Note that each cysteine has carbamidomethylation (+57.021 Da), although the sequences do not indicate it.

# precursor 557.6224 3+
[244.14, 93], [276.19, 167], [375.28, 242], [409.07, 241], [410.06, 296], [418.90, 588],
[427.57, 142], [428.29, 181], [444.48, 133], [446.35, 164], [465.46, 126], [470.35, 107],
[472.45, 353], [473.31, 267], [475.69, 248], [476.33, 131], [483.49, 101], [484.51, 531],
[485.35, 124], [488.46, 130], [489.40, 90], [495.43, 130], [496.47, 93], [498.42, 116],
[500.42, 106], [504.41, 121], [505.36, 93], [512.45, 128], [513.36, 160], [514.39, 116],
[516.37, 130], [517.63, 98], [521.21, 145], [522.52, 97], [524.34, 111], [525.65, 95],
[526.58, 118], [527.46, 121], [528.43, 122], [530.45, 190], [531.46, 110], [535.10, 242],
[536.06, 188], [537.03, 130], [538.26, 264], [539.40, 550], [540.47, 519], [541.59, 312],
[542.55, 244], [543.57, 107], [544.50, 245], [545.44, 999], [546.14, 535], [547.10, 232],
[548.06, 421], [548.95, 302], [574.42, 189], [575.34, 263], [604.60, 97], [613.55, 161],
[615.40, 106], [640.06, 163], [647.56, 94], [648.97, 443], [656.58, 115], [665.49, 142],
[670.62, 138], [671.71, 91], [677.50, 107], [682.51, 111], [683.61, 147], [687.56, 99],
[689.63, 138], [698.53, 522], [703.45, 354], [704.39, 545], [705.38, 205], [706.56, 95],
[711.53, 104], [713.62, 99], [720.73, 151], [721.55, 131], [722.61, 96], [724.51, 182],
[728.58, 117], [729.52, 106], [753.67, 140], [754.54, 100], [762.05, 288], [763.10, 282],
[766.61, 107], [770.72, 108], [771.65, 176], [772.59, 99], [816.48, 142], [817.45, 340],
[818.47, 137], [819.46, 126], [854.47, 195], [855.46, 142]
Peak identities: 276.19 is y2 +EK, 375.28 is y3 +V, 446.35 is y4 +A, 575.34 is y5 +Q[Deamidated], 704.39 is y6 +E, 817.45 is y7 +I, 495.43 is y9++ +TA, 682.51 is b7, 854.47 is b9 +TA, 484.51 is b10++ +I, 613.55 is b12++ +EQ[Deamidated], 648.97 is b13++ +A, 698.53 is b14++ +V, 418.90 is b9-H2O++, 705.38 is y6 13C, 818.47 is y7 13C
Putative peptide: QPANATVTAIEQ[Deamidated]AVEK (confidence 0.50) or Q[Deamidated]PANATVTAIEQAVEK (confidence 0.40) or QPAN[Deamidated]ATVTAIEQAVEK (confidence 0.05)
Measured neutral mass: 1669.845 Da

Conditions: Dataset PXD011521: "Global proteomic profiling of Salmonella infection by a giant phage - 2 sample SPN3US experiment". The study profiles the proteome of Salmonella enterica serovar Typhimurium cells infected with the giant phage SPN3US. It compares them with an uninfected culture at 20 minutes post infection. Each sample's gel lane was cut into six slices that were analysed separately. Protein cleavage by trypsin. The mass spectrometer was LTQ Orbitrap Velos. Expect fragment mass errors of up to 0.5 m/z.